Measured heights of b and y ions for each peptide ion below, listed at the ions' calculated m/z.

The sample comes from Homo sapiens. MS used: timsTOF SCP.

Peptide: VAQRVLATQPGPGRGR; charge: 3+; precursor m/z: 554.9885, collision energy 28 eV
232.140 11 y2
348.699 29 y7++
554.341 16 b5
555.312 100 y11++
604.847 31 y12++
667.425 5 b6
696.390 19 y7
738.462 23 b7
782.445 14 y15++
839.510 25 b8
967.568 12 b9
996.533 25 y10
1121.643 7 b11

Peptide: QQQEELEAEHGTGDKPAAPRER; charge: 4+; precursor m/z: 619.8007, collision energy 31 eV
398.725 52 y7++
462.772 30 y8++
548.797 63 y10++
557.315 36 y4
599.320 75 y11++
627.831 54 y12++
628.353 56 y5
696.361 100 y13++
760.882 50 y14++
796.400 64 y15++
917.464 59 y17++
981.985 57 y18++

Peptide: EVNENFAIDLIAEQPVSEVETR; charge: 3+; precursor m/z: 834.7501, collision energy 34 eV
276.167 51 y2
343.161 43 b3
405.209 60 y3
458.740 100 y8++
472.204 60 b4
504.278 32 y4
522.770 53 y9++
586.247 19 b5
587.291 70 y10++
622.810 47 y11++
633.320 46 y5
679.352 40 y12++
720.352 38 y6
733.315 4 b6
793.407 50 y14++
804.352 60 b7
819.421 46 y7
885.468 37 y16++
916.473 46 y8
917.436 46 b8
959.002 49 y17++
1032.463 49 b9
1044.532 58 y9
1145.547 27 b10
1173.575 49 y10
1244.612 24 y11
1258.631 30 b11
1458.711 24 b13

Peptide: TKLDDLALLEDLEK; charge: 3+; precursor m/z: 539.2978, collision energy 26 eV
276.155 65 y2
379.208 18 b7++
389.239 52 y3
430.242 100 y7++
504.266 60 y4
573.288 92 b5
633.309 47 y5
686.372 82 b6
746.393 84 y6
757.409 47 b7
859.477 84 y7
870.493 48 b8
930.514 40 y8
1227.647 57 b11

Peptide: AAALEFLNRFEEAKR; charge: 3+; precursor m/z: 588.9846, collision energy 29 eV
390.206 61 y6++
456.245 80 b5
468.257 100 y7++
493.775 50 b9++
503.294 49 y4
632.336 17 y5
655.354 88 y10++
719.875 51 y11++
776.418 77 y12++
779.405 25 y6
811.936 46 y13++
847.455 82 y14++
1262.653 37 b11

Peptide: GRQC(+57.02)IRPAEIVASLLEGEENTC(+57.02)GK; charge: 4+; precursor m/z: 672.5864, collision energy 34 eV
364.165 54 y3
465.213 91 y4
534.772 51 b9++
568.748 92 y10++
579.255 79 y5
591.314 95 b10++
640.848 77 b11++
676.367 65 b12++
708.298 37 y6
719.883 100 b13++
776.425 91 b14++
832.967 87 b15++
894.362 15 y8
897.488 23 b16++
925.999 68 b17++
1023.405 48 y9

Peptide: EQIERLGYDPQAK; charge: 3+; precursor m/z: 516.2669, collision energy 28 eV
258.108 17 b2
346.208 37 y3
389.690 41 y7++
443.261 100 y4
524.283 54 y9++
558.288 62 y5
588.804 59 y10++
645.346 71 y11++
700.844 40 b12++
721.352 19 y6
778.373 52 y7
826.442 29 b7

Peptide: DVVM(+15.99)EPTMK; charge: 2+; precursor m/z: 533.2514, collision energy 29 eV
215.103 71 b2
314.171 63 b3
461.206 6 b4
476.254 58 y4
590.249 58 b5
605.296 52 y5
687.302 86 b6
752.332 53 y6
851.400 100 y7

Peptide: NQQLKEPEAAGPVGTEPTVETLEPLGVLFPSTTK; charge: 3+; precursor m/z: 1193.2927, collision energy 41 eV
371.167 60 b3
484.251 62 b4
533.293 52 y5
680.361 43 y6
741.389 45 b6
793.445 29 y7
825.410 69 b16++
949.535 46 y9
965.033 69 y18++
967.484 49 b8
973.995 44 b19++
1029.554 86 y19++
1089.040 36 b21++
1109.559 38 b10
1145.582 35 b22++
1159.672 42 y11
1166.580 34 b11
1210.103 23 b23++
1270.678 100 y25++
1288.715 6 y12

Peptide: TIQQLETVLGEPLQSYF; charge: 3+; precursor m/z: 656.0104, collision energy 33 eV
329.150 71 y2
343.198 73 b3
544.240 67 y4
584.340 56 b5
713.383 44 b6
754.377 71 y6
814.430 68 b7
883.420 80 y7
913.499 75 b8
1026.583 65 b9
1053.525 100 y9

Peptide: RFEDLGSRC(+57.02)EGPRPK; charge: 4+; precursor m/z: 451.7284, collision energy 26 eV
304.177 55 b2
433.219 73 b3
548.246 47 b4
554.341 37 y5
572.288 6 y10++
628.830 74 y11++
654.294 100 b11++
686.344 67 y12++

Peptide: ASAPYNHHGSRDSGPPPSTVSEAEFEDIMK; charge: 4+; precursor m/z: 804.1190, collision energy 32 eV
278.153 89 y2
391.237 48 y3
506.264 55 y4
556.252 54 y9++
589.776 69 b11++
599.768 72 y10++
635.307 68 y5
699.826 92 y12++
782.375 59 y6
840.395 100 y15++
911.418 53 y7
917.432 12 y17++
958.935 85 b19++
960.948 60 y18++
982.455 15 y8
1008.470 66 b20++
1111.498 26 y9
1198.530 22 y10
1216.547 54 b24++

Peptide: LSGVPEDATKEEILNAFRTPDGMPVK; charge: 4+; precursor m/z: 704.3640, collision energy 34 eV
343.234 78 y3
357.213 56 b4
454.266 98 b5
531.296 51 y5
769.373 7 b8
844.445 100 y15++
998.515 7 b10